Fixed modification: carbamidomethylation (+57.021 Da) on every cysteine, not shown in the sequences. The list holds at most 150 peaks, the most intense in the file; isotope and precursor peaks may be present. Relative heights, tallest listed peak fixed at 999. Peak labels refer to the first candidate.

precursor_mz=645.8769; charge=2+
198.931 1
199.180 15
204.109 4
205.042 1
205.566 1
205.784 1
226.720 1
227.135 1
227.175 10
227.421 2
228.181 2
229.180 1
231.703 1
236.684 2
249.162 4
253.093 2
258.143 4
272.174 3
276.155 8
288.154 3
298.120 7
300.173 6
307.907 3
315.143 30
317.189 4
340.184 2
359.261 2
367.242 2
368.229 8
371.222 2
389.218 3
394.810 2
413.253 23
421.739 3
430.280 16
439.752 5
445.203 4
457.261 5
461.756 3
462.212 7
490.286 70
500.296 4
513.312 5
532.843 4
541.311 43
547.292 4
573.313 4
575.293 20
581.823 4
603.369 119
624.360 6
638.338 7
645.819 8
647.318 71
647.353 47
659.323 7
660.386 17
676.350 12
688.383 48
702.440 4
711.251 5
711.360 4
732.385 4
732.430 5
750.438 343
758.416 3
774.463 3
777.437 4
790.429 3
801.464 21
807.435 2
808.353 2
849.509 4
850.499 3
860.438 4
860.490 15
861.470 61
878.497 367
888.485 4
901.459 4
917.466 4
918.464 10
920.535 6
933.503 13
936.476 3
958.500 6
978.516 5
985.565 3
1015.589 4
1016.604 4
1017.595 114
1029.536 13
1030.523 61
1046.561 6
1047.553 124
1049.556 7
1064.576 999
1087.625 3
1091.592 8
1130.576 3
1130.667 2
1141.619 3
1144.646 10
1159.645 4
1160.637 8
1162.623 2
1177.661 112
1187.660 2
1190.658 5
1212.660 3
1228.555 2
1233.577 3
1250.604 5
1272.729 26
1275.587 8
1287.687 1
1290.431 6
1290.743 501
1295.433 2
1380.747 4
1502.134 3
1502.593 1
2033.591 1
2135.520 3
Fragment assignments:
276.155: y2
490.286: y3
603.369: y4
750.438: y5
878.497: y6
439.752: y6++
1064.576: y7
1177.661: y8
227.175: b2
413.253: b3
541.311: b4
688.383: b5
801.464: b6
1015.589: b7
1144.646: b8
258.143: y2-H2O
732.430: y5-H2O
860.490: y6-H2O
861.470: y6-NH3
1046.561: y7-H2O
1047.553: y7-NH3
1159.645: y8-H2O
1160.637: y8-NH3
199.180: a2
660.386: a5
1290.743: precursor
315.143: int. WQ
389.218: int. QFI
462.212: int. WQF
575.293: int. IWQF
Candidate: IIWQFIK[hydroxyisobutyryl]EK
Posterior probability: 0.90
Other possibilities: none found
PTMs: hydroxyisobutyrylation on K7
Formula: C64H99N13O15
Precursor mass error: +0.7 ppm
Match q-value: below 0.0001
Precursor neutral mass: 1289.739 Da
Residues the ladder does not order: none

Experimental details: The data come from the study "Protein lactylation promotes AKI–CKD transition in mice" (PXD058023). Species of origin: Mus musculus. Conditions of this sample: material: kidney. Proteins were cut into peptides with trypsin. Spectra were acquired on timsTOF Pro. Fragments with a clear isotope pattern were recalculated as singly charged ions.